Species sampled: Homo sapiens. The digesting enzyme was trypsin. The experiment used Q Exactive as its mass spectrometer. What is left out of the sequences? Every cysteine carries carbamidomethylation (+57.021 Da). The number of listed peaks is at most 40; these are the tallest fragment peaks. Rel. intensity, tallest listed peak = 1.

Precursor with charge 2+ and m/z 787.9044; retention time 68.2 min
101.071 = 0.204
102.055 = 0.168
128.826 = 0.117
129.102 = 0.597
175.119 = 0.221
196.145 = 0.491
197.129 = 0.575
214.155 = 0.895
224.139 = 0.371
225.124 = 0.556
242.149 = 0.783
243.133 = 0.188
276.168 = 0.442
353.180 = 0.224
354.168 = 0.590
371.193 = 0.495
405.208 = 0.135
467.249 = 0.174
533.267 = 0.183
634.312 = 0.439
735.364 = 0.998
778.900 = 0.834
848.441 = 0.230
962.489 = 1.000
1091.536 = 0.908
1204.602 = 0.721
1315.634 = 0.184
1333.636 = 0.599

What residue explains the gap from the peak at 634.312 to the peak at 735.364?
The gap is 101.052, which matches threonine (T), residue mass 101.048.

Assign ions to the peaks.
y1 +R at 175.119, y2 +T at 276.168, y3 +E at 405.208, y4 +Q at 533.267, y5 +T at 634.312, y6 +T at 735.364, y7 +L at 848.441, y8 +N at 962.489, y9 +E at 1091.536, y10 +L at 1204.602, y11 +E at 1333.636, b2 +QL at 242.149, b3 +E at 371.193, y11-H2O at 1315.634, b2-H2O at 224.139, b2-NH3 at 225.124, b3-H2O at 353.180, b3-NH3 at 354.168, b4-NH3 at 467.249, a1 at 101.071, a2 at 214.155, precursor-H2O^2+ at 778.900, internal-LE at 243.133, imm E at 102.055

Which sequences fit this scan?
  QLELENLTTQETR | secure

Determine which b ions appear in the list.
b2 and b3.

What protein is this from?
Tyrosine-protein phosphatase non-receptor type 1 (PTPN1, P18031), residues 157 to 169.

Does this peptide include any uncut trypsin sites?
None were missed.